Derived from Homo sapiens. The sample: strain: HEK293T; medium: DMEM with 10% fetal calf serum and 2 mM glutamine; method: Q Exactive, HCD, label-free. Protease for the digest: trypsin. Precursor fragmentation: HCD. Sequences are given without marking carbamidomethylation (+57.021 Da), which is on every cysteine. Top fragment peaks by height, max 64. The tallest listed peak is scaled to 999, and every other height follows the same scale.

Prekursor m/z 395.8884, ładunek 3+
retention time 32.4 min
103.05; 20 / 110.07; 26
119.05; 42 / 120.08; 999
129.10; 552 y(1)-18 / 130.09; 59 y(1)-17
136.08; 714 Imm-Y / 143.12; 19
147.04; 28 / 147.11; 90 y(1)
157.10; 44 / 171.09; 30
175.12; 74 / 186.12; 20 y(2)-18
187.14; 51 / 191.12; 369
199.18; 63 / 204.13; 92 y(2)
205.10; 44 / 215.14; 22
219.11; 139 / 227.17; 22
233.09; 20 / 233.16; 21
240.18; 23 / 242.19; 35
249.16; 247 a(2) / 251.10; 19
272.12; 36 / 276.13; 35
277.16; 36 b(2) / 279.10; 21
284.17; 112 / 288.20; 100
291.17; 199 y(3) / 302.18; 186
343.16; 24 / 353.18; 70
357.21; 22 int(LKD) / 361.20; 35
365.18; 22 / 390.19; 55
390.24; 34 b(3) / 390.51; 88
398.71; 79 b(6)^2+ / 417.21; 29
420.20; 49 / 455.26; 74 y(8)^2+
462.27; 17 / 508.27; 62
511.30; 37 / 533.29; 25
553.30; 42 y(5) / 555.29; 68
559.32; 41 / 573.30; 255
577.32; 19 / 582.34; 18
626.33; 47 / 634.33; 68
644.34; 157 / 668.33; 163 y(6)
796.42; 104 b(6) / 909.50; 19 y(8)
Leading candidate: YILKDYVSGK
ID confidence: near certain, 99%
Calculated monoisotopic mass: 1184.6441 Da; Precursor error: -0.6 ppm; Protein match: Large subunit GTPase 1 homolog (LSG1, Q9H089); Position in protein: 534-543; Protein's organism: Homo sapiens